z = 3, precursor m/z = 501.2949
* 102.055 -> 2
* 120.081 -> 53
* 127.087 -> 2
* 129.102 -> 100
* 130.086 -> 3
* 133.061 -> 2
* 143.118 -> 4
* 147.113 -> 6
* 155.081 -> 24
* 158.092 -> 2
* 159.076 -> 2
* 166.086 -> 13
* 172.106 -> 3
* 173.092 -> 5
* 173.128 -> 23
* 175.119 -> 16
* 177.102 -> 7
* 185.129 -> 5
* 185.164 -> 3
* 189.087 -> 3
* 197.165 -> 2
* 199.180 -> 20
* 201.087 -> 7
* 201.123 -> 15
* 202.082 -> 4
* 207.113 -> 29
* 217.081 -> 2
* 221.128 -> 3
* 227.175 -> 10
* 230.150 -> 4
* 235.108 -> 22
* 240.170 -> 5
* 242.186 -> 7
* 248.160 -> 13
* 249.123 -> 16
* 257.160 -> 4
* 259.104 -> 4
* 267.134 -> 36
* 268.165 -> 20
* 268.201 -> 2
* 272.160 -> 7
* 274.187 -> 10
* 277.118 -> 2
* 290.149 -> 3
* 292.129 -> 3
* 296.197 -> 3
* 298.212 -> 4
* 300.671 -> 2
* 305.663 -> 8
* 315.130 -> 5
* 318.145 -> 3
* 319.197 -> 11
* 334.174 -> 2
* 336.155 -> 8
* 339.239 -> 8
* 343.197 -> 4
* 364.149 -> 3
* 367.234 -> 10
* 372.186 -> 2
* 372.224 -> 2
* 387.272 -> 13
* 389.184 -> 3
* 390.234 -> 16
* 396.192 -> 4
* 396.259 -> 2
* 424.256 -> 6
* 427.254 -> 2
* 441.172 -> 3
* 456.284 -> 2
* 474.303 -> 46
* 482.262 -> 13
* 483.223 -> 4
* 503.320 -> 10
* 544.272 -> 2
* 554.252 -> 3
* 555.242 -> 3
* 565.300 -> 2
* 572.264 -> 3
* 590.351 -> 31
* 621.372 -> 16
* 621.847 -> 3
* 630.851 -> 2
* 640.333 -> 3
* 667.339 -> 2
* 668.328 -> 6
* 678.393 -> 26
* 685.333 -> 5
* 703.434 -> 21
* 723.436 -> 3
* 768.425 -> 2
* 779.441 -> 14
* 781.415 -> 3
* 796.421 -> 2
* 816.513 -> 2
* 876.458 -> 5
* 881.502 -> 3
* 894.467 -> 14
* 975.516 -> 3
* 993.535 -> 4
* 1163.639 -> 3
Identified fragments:
- y(1) +R, 175.119
- y(2) +V, 274.187
- y(3) +L, 387.272
- y(4) +S, 474.303
- y(5) +F, 621.372
- y(6) +G, 678.393
- y(7) +T, 779.441
- y(8) +D, 894.467
- y(9) +V, 993.535
- y(11) +GL, 1163.639
- y(12)²⁺ +P, 630.851
- b(2) +IK, 242.186
- b(3) +P, 339.239
- b(4) +G, 396.259
- b(7) +LVD, 723.436
- b(9) +TG, 881.502
- y(1)-NH3, 158.092
- y(2)-NH3, 257.160
- y(8)-H2O, 876.458
- y(9)-H2O, 975.516
- y(12)-H2O²⁺, 621.847
- b(6)-NH3²⁺, 296.197
- int(PGL), 268.165
- int(GFS), 292.129
- int(PGLV), 367.234
- int(PGLVD), 482.262
- imm. F, 120.081
Sequence: IKPGLVDTGFSLVR
Estimated confidence: firm, 99%
PTMs: none | Elemental formula: C69H116N18O19 | Calculated monoisotopic mass: 1500.8664 Da | Matched intensity: 34% | Backbone bonds with an ion: 12 of 13 | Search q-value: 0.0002

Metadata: The proteins underwent trypsin digestion. Setup: Q Exactive HF, HCD.